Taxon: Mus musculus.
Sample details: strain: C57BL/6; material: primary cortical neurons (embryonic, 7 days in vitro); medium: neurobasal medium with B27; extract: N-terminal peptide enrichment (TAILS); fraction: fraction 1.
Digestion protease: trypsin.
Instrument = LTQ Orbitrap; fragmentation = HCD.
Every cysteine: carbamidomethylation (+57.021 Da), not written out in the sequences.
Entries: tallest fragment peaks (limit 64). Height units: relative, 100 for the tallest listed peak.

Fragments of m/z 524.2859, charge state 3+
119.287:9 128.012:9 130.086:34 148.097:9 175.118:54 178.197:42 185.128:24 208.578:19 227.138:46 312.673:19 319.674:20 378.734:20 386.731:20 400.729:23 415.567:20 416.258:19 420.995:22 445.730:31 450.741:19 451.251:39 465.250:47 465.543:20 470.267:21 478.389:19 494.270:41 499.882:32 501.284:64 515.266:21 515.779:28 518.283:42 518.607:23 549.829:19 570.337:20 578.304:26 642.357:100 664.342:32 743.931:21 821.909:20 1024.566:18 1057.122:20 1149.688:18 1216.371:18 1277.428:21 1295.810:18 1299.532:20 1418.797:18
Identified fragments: 642.357 [y5] | 175.118 [y1] | 465.250 [b8 2+] | 227.138 [b2-NH3] | 518.283 [prec-H2O 3+] | 664.342 [y11 2+] | 578.304 [b10 2+] | 400.729 [b7 2+] | 518.607 [prec-NH3 3+] | 416.258 [y3] | 312.673 [y5-H2O 2+] | 1024.566 [y8]
Candidates: {"SK[Dimethyl]SESPK[Dimethyl]EPEQLR": "high"}
Modifications: dimethylation on K2 and dimethylation on K7; Formula: C67H115N19O24; Bonds covered: 6 of 12; Species: Mus musculus; Order not shown by the fragments: S1-K2, S3-S5, P6-K7, P9-E10, Q11-L12